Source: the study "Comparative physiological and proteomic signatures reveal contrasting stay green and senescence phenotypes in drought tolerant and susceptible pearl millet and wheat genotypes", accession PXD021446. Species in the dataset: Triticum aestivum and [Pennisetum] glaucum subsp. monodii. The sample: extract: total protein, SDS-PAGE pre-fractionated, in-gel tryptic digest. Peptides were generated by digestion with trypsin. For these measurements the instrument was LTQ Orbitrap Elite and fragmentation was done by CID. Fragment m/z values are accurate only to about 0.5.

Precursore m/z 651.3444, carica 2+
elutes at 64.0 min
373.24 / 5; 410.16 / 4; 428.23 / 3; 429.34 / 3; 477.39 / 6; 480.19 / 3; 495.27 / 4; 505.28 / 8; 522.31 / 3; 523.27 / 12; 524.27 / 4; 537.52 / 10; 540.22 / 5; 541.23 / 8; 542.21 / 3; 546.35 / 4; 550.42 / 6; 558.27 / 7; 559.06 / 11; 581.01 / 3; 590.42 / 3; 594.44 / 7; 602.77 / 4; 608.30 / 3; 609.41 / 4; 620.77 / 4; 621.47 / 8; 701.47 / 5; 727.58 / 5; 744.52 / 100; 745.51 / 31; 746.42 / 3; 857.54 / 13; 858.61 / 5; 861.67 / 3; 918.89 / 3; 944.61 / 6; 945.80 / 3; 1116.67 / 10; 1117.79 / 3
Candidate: SNREAWRLNR
Probability: 98%
PTMs: none
Share of listed intensity explained: 45%
Backbone bonds with an ion: 2 of 9
Observed mass: 1300.674 Da
Residues the ladder does not order: S1-R3, E4-A5, W6-R10
Marked peaks: 541.23 -> b(5)-NH3, 542.21 -> b(5)-NH3 M+1, 744.52 -> y(5), 745.51 -> y(5) M+1, 944.61 -> y(7), 945.80 -> y(7) M+1